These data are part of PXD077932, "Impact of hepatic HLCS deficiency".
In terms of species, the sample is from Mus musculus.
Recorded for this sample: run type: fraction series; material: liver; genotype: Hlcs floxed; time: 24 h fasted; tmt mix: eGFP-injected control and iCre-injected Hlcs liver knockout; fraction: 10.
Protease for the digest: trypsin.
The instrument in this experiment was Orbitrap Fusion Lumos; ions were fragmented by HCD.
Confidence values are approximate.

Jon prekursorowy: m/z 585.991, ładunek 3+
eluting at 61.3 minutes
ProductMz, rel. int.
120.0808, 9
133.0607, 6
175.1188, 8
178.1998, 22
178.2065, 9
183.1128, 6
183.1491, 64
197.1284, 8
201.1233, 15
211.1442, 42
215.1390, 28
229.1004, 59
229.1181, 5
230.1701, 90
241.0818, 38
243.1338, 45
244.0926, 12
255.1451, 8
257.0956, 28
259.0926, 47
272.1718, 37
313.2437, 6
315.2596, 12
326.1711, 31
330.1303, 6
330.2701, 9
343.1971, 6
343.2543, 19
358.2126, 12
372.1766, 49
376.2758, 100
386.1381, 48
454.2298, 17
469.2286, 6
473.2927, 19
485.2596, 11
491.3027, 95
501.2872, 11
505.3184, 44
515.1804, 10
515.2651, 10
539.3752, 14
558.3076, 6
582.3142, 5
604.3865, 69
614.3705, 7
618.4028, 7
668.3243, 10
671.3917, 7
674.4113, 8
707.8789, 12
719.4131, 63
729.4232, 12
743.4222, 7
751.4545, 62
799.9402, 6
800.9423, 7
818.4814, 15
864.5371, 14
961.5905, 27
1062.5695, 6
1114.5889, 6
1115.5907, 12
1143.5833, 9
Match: IEEIPLDQVDIDK[TMT6plex]
Confidence: near certain
Mods: a TMT 6/10/11-plex tag on K13; Theoretical neutral mass: 1754.9505 Da; Explained intensity: 44%; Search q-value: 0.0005; Neutral mass: 1754.951 Da
Ion assignments: y1 = 376.28 | y2 = 491.30 | whole tag = 230.17 | y3 = 604.39 | y4 = 719.41 | b3 = 372.18 | b2 = 243.13 | internal PLD = 326.17 | a2 = 215.14 | y2-H2O = 473.29 | internal PLDQ = 454.23 | y5 = 818.48 | b4 = 485.26 | internal PLDQVD = 668.32 | internal EEIP = 469.23 | b5 = 582.31